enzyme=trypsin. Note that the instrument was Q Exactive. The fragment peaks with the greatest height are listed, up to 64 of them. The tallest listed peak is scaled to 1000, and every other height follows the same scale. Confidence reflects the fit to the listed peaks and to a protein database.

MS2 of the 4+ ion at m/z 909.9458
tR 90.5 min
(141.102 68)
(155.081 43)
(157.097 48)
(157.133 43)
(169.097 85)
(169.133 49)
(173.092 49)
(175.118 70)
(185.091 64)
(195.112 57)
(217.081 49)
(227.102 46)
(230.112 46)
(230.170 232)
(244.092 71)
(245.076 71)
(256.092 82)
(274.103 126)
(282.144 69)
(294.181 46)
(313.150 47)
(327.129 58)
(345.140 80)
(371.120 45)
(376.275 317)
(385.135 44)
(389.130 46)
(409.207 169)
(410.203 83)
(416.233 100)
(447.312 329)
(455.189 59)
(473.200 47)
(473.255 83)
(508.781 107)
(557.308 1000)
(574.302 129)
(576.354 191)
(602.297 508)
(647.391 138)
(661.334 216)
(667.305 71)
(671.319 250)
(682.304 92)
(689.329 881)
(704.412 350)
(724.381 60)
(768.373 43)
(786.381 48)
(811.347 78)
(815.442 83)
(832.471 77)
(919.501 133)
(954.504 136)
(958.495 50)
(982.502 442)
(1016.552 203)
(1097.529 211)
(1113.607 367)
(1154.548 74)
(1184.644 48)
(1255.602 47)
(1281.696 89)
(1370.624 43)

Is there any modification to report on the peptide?
Yes. To be listed: a TMT 6/10/11-plex tag on the N-terminus, deamidation on N9 and a TMT 6/10/11-plex tag on K34.

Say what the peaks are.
{"y1 +K[TMT6plex]": 376.275, "y2 +A": 447.312, "y3 +E": 576.354, "y4 +A": 647.391, "y5 +G": 704.412, "y6 +Q": 832.471, "y7 +S": 919.501, "y8 +P": 1016.552, "y8++": 508.781, "y9 +P": 1113.607, "y9++": 557.308, "y10 +A": 1184.644, "y11 +P": 1281.696, "b2 +[TMT6plex]-GE": 416.233, "b3 +G": 473.255, "b4 +E": 602.297, "b5 +S": 689.329, "b6 +P": 786.381, "b8 +PV": 982.502, "b9 +N[Deamidated]": 1097.529, "b10 +G": 1154.548, "b11 +T": 1255.602, "b12 +D": 1370.624, "y6-NH3": 815.442, "b5-H2O": 671.319, "b6-H2O": 768.373, "a4": 574.302, "a5": 661.334, "a8": 954.504, "PA-CO internal": 141.102, "AT-H2O internal": 155.081, "SP-CO internal": 157.097, "PA internal": 169.097, "AT internal": 173.092, "SP internal": 185.091, "PP internal": 195.112, "ES internal": 217.081, "EP internal": 227.102, "GAT internal": 230.112, "GDA internal": 244.092, "DE internal": 245.076, "GES-H2O internal": 256.092, "GES internal": 274.103, "SPP internal": 282.144, "PPV internal": 294.181, "PSQ internal": 313.150, "ATGD internal": 345.140, "N[Deamidated]GTD internal": 389.130, "PPVN[Deamidated] internal": 409.207, "PPSQ internal": 410.203, "cleaved tag": 230.170}

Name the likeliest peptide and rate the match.
[TMT6plex]-GEGESPPVN[Deamidated]GTDEAAGATGDAIEPAPPSQGAEAK[TMT6plex] [99%]

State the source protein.
MARCKS-related protein (MARCKSL1, P49006), residues 44 to 77.

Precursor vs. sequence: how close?
From the calculated m/z, 909.9443, an error of +1.7 ppm follows.